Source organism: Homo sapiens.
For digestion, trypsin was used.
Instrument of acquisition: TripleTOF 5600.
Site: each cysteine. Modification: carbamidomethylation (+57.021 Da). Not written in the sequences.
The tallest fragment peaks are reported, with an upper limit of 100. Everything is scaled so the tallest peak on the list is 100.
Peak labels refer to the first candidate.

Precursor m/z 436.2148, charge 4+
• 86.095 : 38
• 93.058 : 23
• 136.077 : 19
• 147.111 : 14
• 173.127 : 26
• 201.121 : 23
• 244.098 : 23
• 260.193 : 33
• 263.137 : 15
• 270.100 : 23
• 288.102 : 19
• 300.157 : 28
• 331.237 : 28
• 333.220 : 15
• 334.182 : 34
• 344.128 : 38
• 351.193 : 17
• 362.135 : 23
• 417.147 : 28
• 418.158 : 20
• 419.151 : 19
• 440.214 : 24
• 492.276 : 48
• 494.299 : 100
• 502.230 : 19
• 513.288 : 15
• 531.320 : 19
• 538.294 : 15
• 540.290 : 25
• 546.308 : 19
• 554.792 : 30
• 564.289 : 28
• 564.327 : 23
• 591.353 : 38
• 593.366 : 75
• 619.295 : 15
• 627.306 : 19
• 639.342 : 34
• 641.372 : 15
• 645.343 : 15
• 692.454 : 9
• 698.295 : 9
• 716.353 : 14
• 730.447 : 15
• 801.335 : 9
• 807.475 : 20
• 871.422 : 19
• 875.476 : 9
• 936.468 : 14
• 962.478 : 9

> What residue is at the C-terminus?
That is lysine (K).

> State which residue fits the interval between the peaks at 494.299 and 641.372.
That is a gap of 147.073, so it matches phenylalanine (F) (residue mass 147.068).

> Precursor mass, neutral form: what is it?
1740.830 Da, found by subtracting 1.00728 from the m/z and multiplying the difference by 4.

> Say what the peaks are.
86.095 = imm(L/I); 136.077 = imm(Y); 147.111 = y1; 260.193 = y2; 331.237 = y3; 494.299 = y4; 540.290 = b4; 641.372 = y5; 716.353 = y12^2+

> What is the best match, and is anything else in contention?
YFTKEMTAEFYALK (confident, 99%)